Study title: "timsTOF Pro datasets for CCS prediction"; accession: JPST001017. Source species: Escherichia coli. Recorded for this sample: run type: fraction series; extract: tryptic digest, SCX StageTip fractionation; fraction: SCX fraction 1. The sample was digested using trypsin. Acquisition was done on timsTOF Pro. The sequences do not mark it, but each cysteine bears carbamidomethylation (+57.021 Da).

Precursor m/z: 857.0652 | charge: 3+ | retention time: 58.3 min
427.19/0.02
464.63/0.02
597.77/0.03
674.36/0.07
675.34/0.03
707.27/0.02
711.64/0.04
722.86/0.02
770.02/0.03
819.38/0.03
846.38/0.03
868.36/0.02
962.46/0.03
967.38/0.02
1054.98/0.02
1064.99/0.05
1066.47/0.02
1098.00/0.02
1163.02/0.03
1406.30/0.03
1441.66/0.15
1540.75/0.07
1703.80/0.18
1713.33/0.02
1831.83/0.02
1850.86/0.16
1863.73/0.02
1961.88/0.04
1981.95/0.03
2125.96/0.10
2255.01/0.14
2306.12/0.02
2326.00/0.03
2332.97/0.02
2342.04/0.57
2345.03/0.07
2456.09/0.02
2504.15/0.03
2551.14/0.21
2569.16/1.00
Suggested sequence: NLSEM[Oxidation]QFYVTQNHGTEPPFTGR
Confidence: 0.90
Alternative assignments: nothing close
Modified residues: oxidation on M5
Monoisotopic mass: 2568.1703 Da
Precursor error: +1.3 ppm
Backbone bonds with an ion: 8 of 21
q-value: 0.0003
From protein: Peptide methionine sulfoxide reductase MsrB (msrB, P0A748)
Protein positions: 13-34
Protein's organism: Escherichia coli
Neutral mass: 2568.174 Da
Peak assignments: 597.77: y11-H2O 2+, 674.36: y6, 1054.98: y18-NH3 2+, 1163.02: y20-NH3 2+, 1441.66: y13, 1540.75: y14, 1703.80: y15, 1850.86: y16, 1961.88: y17-NH3, 2125.96: y18, 2255.01: y19, 2342.04: y20, 2569.16: prec